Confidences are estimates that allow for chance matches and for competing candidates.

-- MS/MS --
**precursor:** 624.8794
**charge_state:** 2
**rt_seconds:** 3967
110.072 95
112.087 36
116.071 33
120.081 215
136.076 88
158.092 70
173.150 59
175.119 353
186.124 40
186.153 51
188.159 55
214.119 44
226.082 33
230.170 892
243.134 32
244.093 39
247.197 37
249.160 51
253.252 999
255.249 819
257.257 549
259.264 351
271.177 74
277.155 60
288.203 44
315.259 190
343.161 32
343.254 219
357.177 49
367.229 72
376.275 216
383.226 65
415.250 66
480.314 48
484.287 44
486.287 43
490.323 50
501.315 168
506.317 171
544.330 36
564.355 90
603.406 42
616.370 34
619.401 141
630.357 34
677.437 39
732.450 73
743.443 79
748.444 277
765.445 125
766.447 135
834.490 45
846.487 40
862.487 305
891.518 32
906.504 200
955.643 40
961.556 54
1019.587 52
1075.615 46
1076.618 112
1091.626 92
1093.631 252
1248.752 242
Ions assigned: y1 (175.119) | y2 (288.203) | y5 (630.357) | y6 (743.443) | y7 (906.504) | b1 (343.254) | b2 (506.317) | b3 (619.401) | b6 (961.556) | y1-NH3 (158.092) | y2-NH3 (271.177) | a1 (315.259) | p-NH3²⁺ (616.370) | p (1248.752) | imm(R-NH3) (112.087) | imm(Y) (136.076) | whole tag (230.170)
Hits:
#1 (tmt)-IYLDNLIR | 95%
Monoisotopic mass: 1247.7441 Da | Precursor error: +0.1 ppm | Cleavages seen: 5 of 7 | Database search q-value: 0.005 | Order not fixed by the main ion series: D4-L6

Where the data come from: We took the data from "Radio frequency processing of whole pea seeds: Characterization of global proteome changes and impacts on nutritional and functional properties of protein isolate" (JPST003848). This one is from Lathyrus oleraceus subsp. oleraceus. Sample conditions: material: seed protein isolate. The proteins had been digested by trypsin. The instrument in this experiment was Q Exactive.